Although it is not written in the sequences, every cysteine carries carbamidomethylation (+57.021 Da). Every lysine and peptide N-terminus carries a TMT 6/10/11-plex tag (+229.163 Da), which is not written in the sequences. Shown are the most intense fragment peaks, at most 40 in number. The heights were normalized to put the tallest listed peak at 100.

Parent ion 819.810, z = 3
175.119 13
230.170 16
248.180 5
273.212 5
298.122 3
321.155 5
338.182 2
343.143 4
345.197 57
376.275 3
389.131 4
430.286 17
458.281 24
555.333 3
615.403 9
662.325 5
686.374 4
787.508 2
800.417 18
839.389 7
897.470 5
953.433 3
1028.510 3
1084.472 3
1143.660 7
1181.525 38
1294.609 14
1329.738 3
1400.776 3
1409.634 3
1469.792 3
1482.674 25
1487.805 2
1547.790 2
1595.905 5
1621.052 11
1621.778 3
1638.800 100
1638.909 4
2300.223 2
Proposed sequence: KAEPMQWASLELPAAK
Match confidence: probable
Modifications: only the fixed ones | Calculated mass: 2456.4070 Da | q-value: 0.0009 | Species: Homo sapiens | Neutral mass: 2456.408 Da | Residues the ladder does not order: K1-E3, P4-Q6, L10-L12, P13-A15
Fragment assignments:
- intact tag, 230.170
- y1, 376.275
- y2-NH3, 430.286
- y4, 615.403
- b3, 787.508
- b6, 1143.660
- b7, 1329.738
- b8, 1400.776
- b9-H2O, 1469.792
- b9, 1487.805

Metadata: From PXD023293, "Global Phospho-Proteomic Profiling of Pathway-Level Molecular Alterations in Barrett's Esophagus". The sample was obtained from Homo sapiens. Pilot study mapping proteome and phosphoproteome changes in Barrett's esophagus lesions versus paired adjacent normal squamous tissue and biopsies from non-Barrett's patients. Two cohorts of ten biopsies each (discovery, deeply fractionated; validation, shallow) were TMT-multiplexed, with phosphopeptide enrichment. Sample details: material: esophageal biopsy; multiplexed: Barrett's esophagus, paired adjacent normal and non-Barrett's control biopsies. The protein sample was treated with trypsin for digestion. Acquisition instrument: Q Exactive HF-X. Processing: isotope clusters collapsed and converted to charge 1; other peaks left as measured.